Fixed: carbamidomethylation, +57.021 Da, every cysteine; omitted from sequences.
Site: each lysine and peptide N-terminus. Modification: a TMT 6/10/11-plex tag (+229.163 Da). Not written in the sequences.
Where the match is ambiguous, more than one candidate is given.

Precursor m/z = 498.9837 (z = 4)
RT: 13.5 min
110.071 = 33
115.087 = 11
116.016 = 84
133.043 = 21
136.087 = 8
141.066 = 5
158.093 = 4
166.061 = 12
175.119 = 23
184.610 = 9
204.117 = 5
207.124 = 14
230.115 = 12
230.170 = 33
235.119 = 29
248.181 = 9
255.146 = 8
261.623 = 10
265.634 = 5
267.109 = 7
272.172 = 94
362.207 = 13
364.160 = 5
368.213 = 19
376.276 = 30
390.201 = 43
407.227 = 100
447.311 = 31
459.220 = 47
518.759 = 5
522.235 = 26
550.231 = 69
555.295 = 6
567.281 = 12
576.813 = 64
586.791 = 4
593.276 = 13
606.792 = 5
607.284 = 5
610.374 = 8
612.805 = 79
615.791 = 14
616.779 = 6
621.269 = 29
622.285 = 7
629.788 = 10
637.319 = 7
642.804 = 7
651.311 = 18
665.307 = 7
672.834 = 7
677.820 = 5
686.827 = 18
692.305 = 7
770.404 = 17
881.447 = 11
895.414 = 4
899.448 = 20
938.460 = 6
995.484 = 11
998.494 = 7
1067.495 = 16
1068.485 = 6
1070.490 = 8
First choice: CCAAAD[Dehydrated]PHECYAK
How sure: 90%
Modifications: dehydration on D6
Monoisotopic mass: 1991.9058 Da
Mass error: -0.0 ppm
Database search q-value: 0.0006
From protein: Albumin (ALB, P02768)
Taxon: Homo sapiens
Residues whose order the peaks leave open: none
What each peak is:
110.071 = 33 immonium H
115.087 = 11 none
116.016 = 84 none
133.043 = 21 immonium C(cam)
136.087 = 8 none
141.066 = 5 none
158.093 = 4 none
166.061 = 12 none
175.119 = 23 none
184.610 = 9 none
204.117 = 5 none
207.124 = 14 none
230.115 = 12 none
230.170 = 33 cleaved tag
235.119 = 29 none
248.181 = 9 none
255.146 = 8 none
261.623 = 10 none
265.634 = 5 none
267.109 = 7 none
272.172 = 94 none
362.207 = 13 a(1)
364.160 = 5 internal-PHE
368.213 = 19 none
376.276 = 30 y(1)
390.201 = 43 b(1)
407.227 = 100 none
447.311 = 31 y(2)
459.220 = 47 none
518.759 = 5 y(6)++
522.235 = 26 a(2)
550.231 = 69 b(2)
555.295 = 6 none
567.281 = 12 y(7)++
576.813 = 64 none
586.791 = 4 none
593.276 = 13 a(3)
606.792 = 5 y(8)-H2O++
607.284 = 5 y(8)-NH3++
610.374 = 8 y(3)
612.805 = 79 none
615.791 = 14 y(8)++
616.779 = 6 none
621.269 = 29 b(3)
622.285 = 7 none
629.788 = 10 none
637.319 = 7 none
642.804 = 7 y(9)-NH3++
651.311 = 18 y(9)++
665.307 = 7 none
672.834 = 7 none
677.820 = 5 y(10)-H2O++
686.827 = 18 y(10)++
692.305 = 7 b(4)
770.404 = 17 y(4)
881.447 = 11 y(5)-H2O
895.414 = 4 none
899.448 = 20 y(5)
938.460 = 6 none
995.484 = 11 none
998.494 = 7 none
1067.495 = 16 none
1068.485 = 6 none
1070.490 = 8 none

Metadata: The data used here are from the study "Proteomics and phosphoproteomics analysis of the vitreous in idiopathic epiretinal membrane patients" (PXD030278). The sample originates from Homo sapiens. Experimental condition: material: vitreous humor. Digestion of the proteins employed trypsin. Acquired on Orbitrap Exploris 480 with HCD.